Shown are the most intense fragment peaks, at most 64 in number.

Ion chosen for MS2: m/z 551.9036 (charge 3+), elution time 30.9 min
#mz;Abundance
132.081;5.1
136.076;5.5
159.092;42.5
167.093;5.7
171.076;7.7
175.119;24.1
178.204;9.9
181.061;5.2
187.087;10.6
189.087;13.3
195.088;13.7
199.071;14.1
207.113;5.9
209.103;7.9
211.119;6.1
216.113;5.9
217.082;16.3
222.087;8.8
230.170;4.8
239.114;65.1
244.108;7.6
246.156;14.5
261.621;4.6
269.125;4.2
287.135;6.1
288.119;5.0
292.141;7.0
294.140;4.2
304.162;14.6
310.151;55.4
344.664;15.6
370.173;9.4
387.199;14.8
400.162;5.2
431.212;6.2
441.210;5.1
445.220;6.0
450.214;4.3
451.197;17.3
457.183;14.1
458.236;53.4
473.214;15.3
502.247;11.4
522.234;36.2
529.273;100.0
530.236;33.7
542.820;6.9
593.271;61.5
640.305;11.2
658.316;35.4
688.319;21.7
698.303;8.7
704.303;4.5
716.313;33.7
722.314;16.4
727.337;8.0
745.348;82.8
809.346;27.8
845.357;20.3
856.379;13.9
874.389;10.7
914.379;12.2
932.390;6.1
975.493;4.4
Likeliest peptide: THAYGWESEAAM[+15.9949]ER
Estimated confidence: near certain, 99%
Modifications: oxidation on M12 | Precursor error: +0.0 ppm | Explained intensity: 81% | Backbone bonds with an ion: 12 of 13 | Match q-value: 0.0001 | Protein: Cysteine desulfurase (Nfs1, Q9Z1J3) | Location: 94-107 | Organism: Mus musculus | Neutral mass: 1652.689 Da
Peak assignments: 136.076 Y immonium, 159.092 W immonium, 175.119 y1, 189.087 int ES-CO, 199.071 int ES-H2O, 209.103 int HA, 211.119 a2, 216.113 int GW-CO, 217.082 int ES, 239.114 b2, 244.108 int GW, 261.621 y4^2+, 287.135 y2-NH3, 288.119 int SEA, 292.141 b3-H2O, 304.162 y2, 310.151 b3, 387.199 y3-CH4SO, 445.220 a4, 451.197 y3, 458.236 y4-CH4SO, 473.214 b4, 522.234 y4, 529.273 y5-CH4SO, 530.236 b5, 593.271 y5, 658.316 y6-CH4SO, 688.319 a6, 698.303 b6-H2O, 704.303 y6-H2O, 716.313 b6, 722.314 y6, 745.348 y7-CH4SO, 809.346 y7, 845.357 b7, 874.389 y8-CH4SO, 914.379 b8-H2O, 932.390 b8

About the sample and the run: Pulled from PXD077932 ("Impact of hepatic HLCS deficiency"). The material is from Mus musculus. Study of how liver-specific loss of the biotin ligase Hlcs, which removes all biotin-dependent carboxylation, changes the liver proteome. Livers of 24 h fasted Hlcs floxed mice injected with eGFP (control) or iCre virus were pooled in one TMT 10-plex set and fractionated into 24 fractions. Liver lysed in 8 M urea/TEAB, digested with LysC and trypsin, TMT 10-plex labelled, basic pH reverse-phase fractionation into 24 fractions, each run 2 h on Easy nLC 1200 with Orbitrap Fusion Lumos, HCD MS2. The sample: run type: fraction series; material: liver; genotype: Hlcs floxed; time: 24 h fasted; tmt mix: eGFP-injected control and iCre-injected Hlcs liver knockout; fraction: 11. The peptides result from digestion with trypsin. Acquisition details: instrument Orbitrap Fusion Lumos, fragmentation HCD.